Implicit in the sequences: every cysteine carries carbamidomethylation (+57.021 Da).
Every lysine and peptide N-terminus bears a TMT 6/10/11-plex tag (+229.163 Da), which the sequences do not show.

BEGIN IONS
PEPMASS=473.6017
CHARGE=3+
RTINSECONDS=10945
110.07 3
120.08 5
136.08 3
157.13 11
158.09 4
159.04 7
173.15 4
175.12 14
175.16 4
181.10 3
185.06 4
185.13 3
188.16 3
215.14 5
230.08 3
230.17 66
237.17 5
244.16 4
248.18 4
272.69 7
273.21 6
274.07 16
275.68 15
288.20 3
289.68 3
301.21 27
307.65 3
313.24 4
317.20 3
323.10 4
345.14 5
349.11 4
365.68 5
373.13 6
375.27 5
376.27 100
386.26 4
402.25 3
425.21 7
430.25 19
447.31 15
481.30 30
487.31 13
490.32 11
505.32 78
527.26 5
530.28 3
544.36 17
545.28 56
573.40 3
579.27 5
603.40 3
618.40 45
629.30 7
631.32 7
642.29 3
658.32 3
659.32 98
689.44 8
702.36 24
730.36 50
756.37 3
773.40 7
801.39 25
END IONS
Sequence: AEDNAALEK, probability 99%
Mods: only the fixed ones
Molecular formula: C55[13C]8H105N13[15N]2O21
Mass error: +1.0 ppm
Bonds covered: 8 of 8
Observed mass: 1417.783 Da
Fragment assignments:
m/z 376.27: y1
m/z 505.32: y2
m/z 618.40: y3
m/z 689.44: y4
m/z 301.21: b1
m/z 430.25: b2
m/z 545.28: b3
m/z 659.32: b4
m/z 730.36: b5
m/z 801.39: b6
m/z 487.31: y2-H2O
m/z 244.16: y2-H2O++
m/z 527.26: b3-H2O
m/z 642.29: b4-NH3
m/z 273.21: a1
m/z 402.25: a2
m/z 631.32: a4
m/z 702.36: a5
m/z 773.40: a6
m/z 157.13: int. AL-CO
m/z 185.13: int. AL
m/z 230.08: int. DN
m/z 230.17: whole tag

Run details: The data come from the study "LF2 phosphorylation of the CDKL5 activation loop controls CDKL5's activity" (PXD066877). Sample: Chlamydomonas reinhardtii. Flagella proteins separated by SDS-PAGE, in-gel trypsin digestion, TMT 6-plex labelling, high-pH reversed-phase fractionation (8 fractions) or Fe-NTA phosphopeptide enrichment; nanoLC C18 on Q Exactive Plus or Orbitrap Fusion. The sample: method: TMT 6-plex, Q Exactive Plus. Proteolytic enzyme: trypsin. Spectra were acquired by HCD fragmentation.